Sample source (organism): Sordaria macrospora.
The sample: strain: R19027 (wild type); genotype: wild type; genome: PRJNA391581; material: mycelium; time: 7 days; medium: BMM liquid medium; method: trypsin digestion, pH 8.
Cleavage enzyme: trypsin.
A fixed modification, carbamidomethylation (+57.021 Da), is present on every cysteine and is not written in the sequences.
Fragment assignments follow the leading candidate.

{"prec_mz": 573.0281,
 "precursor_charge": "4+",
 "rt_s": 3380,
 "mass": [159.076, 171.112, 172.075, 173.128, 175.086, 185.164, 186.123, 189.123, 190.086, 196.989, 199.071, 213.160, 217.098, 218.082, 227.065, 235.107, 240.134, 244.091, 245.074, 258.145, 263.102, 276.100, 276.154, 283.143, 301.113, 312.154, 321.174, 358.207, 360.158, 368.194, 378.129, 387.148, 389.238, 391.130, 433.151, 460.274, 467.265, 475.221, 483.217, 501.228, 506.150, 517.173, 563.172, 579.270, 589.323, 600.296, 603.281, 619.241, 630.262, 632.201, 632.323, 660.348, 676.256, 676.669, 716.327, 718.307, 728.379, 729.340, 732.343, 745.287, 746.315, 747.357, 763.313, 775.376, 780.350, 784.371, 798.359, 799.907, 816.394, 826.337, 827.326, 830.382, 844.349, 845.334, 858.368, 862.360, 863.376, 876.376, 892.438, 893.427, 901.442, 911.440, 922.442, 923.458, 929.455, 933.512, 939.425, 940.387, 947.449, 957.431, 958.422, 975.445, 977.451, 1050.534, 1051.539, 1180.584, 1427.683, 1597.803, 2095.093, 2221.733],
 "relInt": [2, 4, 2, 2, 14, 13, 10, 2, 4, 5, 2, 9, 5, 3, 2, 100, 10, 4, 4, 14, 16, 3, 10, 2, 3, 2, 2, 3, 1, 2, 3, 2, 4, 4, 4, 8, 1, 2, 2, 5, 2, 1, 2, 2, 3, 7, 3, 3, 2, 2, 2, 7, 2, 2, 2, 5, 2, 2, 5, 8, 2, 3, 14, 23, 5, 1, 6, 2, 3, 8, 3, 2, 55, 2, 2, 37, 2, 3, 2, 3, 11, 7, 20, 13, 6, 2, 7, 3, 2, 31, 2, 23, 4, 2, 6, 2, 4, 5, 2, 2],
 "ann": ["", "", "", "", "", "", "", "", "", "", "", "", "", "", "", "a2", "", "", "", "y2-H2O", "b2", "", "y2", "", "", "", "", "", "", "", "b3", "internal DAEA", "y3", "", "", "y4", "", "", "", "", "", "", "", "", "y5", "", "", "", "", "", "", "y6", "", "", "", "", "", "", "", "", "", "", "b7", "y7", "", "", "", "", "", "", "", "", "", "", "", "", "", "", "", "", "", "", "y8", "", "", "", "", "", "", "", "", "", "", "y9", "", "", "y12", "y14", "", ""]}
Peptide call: DFDEGKAVFTEKFDAEAIEK
Estimated probability: 99%
Formula: C103H153N23O36
Matched intensity: 35%
Bonds covered: 13 of 19
Residues the ladder does not order: D1-F2, E4-K6, F9-E11, E19-K20